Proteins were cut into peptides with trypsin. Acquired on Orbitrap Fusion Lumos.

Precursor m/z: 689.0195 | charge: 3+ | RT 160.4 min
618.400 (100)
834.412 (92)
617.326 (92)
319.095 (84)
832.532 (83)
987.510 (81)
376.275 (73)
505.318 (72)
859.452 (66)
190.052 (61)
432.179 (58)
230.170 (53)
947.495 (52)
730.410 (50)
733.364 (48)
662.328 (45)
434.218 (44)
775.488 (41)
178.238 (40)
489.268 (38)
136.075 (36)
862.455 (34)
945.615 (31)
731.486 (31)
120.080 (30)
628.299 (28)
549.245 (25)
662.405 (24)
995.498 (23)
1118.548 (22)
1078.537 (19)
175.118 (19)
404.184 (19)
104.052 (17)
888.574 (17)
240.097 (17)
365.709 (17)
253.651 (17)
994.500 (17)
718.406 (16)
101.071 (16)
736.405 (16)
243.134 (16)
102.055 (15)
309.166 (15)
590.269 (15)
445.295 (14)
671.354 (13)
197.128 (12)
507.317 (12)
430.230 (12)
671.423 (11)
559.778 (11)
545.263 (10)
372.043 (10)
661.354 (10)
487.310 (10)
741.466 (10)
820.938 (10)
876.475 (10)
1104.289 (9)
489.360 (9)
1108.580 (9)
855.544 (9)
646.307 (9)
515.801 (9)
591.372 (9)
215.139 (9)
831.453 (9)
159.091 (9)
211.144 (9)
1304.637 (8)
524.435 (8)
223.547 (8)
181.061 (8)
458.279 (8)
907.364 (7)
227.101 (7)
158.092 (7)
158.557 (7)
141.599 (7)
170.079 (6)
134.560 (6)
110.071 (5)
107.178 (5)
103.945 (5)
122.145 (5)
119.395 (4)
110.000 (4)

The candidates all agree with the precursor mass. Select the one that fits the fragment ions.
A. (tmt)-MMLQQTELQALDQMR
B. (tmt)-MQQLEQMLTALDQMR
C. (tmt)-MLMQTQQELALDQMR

B, i.e. (tmt)-MQQLEQMLTALDQMR. Number of matched b and y ions: 5 for A, 14 for B and 5 for C.

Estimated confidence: 0.99
Labelled peaks:
| m/z | ion |
|---|---|
| 175.118 | y1 |
| 434.218 | y3 |
| 549.245 | y4 |
| 662.328 | y5 |
| 733.364 | y6 |
| 834.412 | y7 |
| 947.495 | y8 |
| 1078.537 | y9 |
| 489.268 | b2 |
| 617.326 | b3 |
| 730.410 | b4 |
| 859.452 | b5 |
| 987.510 | b6 |
| 1118.548 | b7 |
| 158.092 | y1-NH3 |
| 831.453 | a5 |
| 101.071 | imm. Q |
| 102.055 | imm. E |
| 104.052 | imm. M |
| 230.170 | intact tag |